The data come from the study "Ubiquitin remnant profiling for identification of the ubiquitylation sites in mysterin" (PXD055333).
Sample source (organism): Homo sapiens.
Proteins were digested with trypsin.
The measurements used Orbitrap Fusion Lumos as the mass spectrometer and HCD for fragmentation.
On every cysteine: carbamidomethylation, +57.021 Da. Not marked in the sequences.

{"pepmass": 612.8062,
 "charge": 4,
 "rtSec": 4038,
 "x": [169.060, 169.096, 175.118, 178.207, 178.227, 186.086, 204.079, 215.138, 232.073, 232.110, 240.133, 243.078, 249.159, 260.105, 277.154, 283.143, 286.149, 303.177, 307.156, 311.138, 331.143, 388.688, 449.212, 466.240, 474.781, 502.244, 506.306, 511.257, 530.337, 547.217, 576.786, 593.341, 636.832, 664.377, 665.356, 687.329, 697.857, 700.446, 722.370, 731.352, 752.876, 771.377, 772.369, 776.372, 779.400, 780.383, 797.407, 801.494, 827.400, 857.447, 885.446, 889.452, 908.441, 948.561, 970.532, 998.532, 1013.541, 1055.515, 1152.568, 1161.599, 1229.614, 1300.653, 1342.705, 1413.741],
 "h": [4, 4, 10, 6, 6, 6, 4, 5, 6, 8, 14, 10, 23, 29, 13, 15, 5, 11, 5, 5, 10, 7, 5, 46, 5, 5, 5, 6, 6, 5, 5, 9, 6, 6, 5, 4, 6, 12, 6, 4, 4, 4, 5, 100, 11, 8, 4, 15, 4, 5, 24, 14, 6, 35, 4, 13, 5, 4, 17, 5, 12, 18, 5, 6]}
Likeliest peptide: VCASEKPPK(+114.04)DLGYIYFYQR
How sure: 80%
Alternatives: VCASEK(+114.04)PPKDLGYIYFYQR, 15%
Organism: Homo sapiens; Measured neutral mass: 2447.196 Da
Fragment ions for the first candidate:
mz,ion
175.118,y1
303.177,y2
466.240,y3
307.156,y4++
776.372,y5
388.688,y5++
889.452,y6
260.105,b2
331.143,b3
547.217,b5
772.369,b7
780.383,b13++
286.149,y2-NH3
449.212,y3-NH3
771.377,b13-H2O++
232.110,a2
204.079,internal CA-CO
232.073,internal CA
249.159,internal YI-CO
277.154,internal YI
283.143,internal YF-CO
311.138,internal YF
665.356,internal PPK(+114.04)DL